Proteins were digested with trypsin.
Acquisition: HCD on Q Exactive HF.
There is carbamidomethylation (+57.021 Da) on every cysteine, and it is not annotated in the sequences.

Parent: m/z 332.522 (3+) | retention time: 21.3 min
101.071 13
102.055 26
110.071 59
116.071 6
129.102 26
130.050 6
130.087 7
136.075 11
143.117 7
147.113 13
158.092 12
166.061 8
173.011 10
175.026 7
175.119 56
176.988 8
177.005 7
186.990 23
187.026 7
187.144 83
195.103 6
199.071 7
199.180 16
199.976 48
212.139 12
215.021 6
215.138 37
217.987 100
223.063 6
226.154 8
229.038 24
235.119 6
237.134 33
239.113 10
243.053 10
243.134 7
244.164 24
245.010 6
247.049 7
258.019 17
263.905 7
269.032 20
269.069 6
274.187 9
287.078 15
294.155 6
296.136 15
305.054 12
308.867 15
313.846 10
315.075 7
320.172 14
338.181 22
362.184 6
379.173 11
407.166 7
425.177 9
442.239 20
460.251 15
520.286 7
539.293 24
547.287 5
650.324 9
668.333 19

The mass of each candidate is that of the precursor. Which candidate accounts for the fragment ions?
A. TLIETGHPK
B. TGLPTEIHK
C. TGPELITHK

TLIETGHPK, option A. b and y ions matched in the spectrum: 5 for A, 1 for B and 1 for C.

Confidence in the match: confident, 99%
Ions assigned:
immonium E	102.055
immonium H	110.071
y1-H2O	129.102
y1-NH3	130.087
y1	147.113
a2	187.144
b2	215.138
y2-H2O	226.154
y2	244.164
internal-TGH	296.136
internal-ETGH	425.177
y5	539.293
y6-H2O	650.324
y6	668.333